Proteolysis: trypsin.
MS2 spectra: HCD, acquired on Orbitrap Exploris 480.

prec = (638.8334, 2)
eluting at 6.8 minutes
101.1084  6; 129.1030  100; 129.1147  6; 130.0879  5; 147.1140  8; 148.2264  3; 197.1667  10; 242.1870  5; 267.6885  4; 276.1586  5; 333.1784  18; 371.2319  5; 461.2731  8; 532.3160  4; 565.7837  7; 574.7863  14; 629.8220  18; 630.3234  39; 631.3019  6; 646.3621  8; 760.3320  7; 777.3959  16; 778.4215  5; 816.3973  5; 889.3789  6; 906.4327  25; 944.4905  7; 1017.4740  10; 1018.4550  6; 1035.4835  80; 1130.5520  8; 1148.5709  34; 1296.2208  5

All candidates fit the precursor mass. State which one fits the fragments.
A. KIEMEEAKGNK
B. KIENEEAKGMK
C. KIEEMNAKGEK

KIEEMNAKGEK, candidate C.

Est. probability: 0.99
Annotated peaks:
129.1030 → y1-H2O
1035.4835 → y9
630.3234 → precursor-NH3++
1148.5709 → y10
906.4327 → y8
629.8220 → precursor-H2O++
333.1784 → y3
777.3959 → y7
574.7863 → y10++
1017.4740 → y9-H2O
461.2731 → y4
147.1140 → y1
1130.5520 → b10
646.3621 → y6
944.4905 → b8
565.7837 → b10++
1018.4550 → y9-NH3
101.1084 → a1
130.0879 → y1-NH3
242.1870 → b2
816.3973 → b7
371.2319 → b3
276.1586 → y2
532.3160 → y5